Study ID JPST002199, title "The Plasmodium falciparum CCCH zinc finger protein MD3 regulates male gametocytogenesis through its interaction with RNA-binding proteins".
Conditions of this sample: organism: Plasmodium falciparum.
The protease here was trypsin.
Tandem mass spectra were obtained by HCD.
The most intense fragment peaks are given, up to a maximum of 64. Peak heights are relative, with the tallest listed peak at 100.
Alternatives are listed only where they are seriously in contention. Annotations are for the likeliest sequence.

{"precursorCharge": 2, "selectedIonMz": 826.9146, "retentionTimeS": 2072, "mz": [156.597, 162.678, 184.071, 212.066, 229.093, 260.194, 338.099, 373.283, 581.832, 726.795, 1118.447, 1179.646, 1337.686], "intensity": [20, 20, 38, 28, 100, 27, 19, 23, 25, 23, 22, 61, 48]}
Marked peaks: 260.194 [y2 +LK]; 373.283 [y3 +L]; 1179.646 [y11]; 1337.686 [y13 +SA]; 229.093 [b2 +NN]; 212.066 [b2-NH3]
Peptide call: NNSSAGSNSFSNILLK
Probability: 90%
Modifications: none
Molecular formula: C69H113N21O26
Error: -1.2 ppm
Share of listed intensity explained: 63%
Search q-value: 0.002
Order taken from the database: S4-A5, G6-I13, L15-K16